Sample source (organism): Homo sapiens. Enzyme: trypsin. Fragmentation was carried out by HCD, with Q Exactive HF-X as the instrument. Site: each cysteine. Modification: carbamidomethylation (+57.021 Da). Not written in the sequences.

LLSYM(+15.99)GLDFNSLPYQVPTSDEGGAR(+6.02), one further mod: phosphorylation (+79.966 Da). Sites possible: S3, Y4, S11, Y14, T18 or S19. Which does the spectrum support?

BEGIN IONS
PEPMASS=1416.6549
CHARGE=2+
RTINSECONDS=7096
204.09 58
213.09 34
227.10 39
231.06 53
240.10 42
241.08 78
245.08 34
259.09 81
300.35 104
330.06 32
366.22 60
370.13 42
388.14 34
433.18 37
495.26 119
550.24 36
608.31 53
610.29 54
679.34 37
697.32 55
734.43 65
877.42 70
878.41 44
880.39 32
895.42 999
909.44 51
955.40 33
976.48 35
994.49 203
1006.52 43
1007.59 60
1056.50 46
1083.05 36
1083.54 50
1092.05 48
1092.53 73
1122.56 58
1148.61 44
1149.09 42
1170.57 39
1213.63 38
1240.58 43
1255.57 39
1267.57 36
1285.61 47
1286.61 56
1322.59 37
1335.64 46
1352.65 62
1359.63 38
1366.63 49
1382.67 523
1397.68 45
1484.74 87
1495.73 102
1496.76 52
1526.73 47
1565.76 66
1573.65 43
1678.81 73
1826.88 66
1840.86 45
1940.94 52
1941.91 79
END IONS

S11 bears the modification, and the peptide is LLSYM(+15.99)GLDFNS(+79.97)LPYQVPTSDEGGAR(+6.02). S11 accounts for y12 at 1285.61 and y13 at 1382.67, which Y14 cannot do. Placement on S11 fits b8 at 909.44 and b10 at 1170.57; placement on Y4 does not. The fragment evidence, y9 at 895.42, y10 at 994.49 and y13 at 1382.67, agrees with S11 but not with T18.

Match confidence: near certain, 99%
Peak labels: 366.22 [y4]; 495.26 [y5]; 610.29 [y6]; 697.32 [y7]; 895.42 [y9]; 994.49 [y10]; 1122.56 [y11]; 1285.61 [y12]; 1382.67 [y13]; 909.44 [b8]; 1056.50 [b9]; 1170.57 [b10]; 877.42 [y9-H2O]; 878.41 [y9-NH3]; 976.48 [y10-H2O]; 1678.81 [y16-H3PO4]; 880.39 [y16-NH3^2]; 1940.94 [y18-H3PO4]; 1352.65 [b12-H3PO4]; 245.08 [int(DE)]; 433.18 [int(M(+15.99)GLD)]; 1286.61 [y12 13C]